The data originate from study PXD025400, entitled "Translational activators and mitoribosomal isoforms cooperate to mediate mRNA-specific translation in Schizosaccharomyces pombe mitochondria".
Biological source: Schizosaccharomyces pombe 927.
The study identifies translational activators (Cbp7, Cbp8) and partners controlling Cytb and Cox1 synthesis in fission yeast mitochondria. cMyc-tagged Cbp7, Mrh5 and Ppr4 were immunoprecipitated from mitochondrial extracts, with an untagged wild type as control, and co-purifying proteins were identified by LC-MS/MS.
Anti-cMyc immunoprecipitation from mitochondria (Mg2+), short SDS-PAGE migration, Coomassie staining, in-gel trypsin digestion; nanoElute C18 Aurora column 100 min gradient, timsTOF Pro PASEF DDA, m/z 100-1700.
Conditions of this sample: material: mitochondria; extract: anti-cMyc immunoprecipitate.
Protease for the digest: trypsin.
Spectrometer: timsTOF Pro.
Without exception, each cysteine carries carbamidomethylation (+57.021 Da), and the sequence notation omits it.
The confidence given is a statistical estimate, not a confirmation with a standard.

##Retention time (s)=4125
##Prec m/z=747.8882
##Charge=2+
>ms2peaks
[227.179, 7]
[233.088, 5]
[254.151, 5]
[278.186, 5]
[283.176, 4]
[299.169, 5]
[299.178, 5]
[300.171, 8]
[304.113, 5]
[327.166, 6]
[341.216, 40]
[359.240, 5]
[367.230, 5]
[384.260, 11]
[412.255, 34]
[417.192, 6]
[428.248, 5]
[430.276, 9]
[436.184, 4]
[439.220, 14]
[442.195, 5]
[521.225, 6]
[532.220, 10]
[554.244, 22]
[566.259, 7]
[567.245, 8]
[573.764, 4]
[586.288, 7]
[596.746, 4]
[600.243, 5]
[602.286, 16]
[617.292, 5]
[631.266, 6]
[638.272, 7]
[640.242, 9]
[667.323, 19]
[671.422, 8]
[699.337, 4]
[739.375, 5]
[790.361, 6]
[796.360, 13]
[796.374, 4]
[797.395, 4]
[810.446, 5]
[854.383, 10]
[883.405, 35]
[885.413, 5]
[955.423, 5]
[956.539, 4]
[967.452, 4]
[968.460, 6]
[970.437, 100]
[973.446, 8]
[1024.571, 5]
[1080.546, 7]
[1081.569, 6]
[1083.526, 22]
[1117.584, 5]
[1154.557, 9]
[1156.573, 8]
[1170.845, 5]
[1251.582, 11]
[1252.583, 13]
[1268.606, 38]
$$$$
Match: LINALSSEIDYEK
P(correct): 99%
Could also be: -
Modifications: none
Molecular formula: C66H107N15O24
Calculated monoisotopic mass: 1493.7613 Da
Precursor mass error: +0.3 ppm
Bonds covered: 9 of 12
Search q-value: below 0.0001
From protein: Mitochondrial acidic protein mam33 (SPBC776.07, O94675)
Location: 61-73
Taxon: Schizosaccharomyces pombe
What each peak is: 970.437 y8, 341.216 b3, 1268.606 y11, 883.405 y7, 412.255 b4, 554.244 y4, 1083.526 y9, 667.323 y5, 439.220 y3, 1252.583 y11-NH3 isotope, 1251.582 y11-NH3, 384.260 a4, 1154.557 y10, 227.179 b2, 521.225 EIDY internal, 299.169 INA internal, 810.446 b8-H2O, 739.375 prec-NH3(2+), 304.113 SSE internal, 796.374 y6